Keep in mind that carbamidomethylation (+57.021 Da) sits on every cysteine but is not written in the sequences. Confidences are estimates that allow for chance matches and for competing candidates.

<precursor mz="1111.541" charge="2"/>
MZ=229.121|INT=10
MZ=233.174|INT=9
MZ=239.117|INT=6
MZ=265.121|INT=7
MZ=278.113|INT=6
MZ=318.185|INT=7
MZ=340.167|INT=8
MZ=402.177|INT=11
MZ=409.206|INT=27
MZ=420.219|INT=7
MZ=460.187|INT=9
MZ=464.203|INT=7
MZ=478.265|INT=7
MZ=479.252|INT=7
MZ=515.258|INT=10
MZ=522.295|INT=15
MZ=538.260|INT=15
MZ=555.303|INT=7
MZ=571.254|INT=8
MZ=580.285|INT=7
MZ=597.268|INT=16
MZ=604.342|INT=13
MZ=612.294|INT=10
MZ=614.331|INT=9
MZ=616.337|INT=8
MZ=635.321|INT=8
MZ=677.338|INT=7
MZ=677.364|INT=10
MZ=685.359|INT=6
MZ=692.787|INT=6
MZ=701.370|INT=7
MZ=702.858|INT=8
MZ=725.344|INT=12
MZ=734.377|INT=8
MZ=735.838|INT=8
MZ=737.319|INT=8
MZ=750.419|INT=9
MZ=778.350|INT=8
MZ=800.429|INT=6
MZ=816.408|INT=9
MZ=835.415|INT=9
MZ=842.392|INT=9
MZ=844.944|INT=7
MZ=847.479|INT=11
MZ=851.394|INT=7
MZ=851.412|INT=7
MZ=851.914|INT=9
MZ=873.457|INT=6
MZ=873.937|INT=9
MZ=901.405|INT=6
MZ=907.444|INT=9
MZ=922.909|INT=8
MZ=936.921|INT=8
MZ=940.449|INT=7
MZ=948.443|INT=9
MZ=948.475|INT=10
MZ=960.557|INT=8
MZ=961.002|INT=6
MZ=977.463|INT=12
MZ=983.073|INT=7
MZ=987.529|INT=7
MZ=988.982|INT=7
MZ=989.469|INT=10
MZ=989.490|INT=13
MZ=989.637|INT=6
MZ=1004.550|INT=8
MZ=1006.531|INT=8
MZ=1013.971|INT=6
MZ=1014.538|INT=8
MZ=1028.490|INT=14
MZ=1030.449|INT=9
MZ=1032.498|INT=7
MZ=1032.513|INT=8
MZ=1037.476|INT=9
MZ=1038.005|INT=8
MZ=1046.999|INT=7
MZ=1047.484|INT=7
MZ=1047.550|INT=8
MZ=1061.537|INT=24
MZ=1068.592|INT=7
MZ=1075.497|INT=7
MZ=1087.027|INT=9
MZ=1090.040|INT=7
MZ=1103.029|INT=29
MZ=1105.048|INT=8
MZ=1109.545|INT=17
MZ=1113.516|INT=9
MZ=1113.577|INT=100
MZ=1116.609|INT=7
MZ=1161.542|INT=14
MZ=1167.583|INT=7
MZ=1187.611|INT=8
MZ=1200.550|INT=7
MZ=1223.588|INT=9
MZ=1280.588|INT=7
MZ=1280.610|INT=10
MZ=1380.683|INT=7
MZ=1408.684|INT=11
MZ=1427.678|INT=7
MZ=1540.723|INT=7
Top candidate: THYIVGYNLPSYEYLYNL
Certainty: 0.99
Also possible: none
Modified residues: none; Calculated monoisotopic mass: 2221.0732 Da; Matched intensity: 26%; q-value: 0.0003; Taxon: Homo sapiens; Order not shown by the fragments: T1-H2, G6-N8, P10-S11, N17-L18
Ions assigned:
* 229.121 = y2-NH3
* 239.117 = b2
* 402.177 = b3
* 409.206 = y3
* 515.258 = b4
* 522.295 = y4
* 614.331 = b5
* 685.359 = y5
* 816.408 = b7-H2O
* 842.392 = b14-NH3 2+
* 907.444 = b15 2+
* 948.443 = b8
* 977.463 = y7
* 988.982 = b16 2+
* 989.490 = b16 2+ isotope
* 1037.476 = b17-NH3 2+
* 1047.484 = y8-NH3
* 1061.537 = b9
* 1103.029 = parent-NH3 2+
* 1161.542 = y9
* 1408.684 = b12

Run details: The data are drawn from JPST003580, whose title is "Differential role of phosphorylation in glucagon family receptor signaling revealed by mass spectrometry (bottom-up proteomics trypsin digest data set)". The biological source of the sample is Homo sapiens. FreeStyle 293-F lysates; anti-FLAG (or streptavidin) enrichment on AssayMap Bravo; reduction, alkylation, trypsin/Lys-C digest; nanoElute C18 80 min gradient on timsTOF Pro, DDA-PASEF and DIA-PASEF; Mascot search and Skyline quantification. Experimental condition: strain: FreeStyle 293-F; material: cells; treatment: vehicle (DMSO); time: 10 min. Proteins were subjected to digestion with trypsin.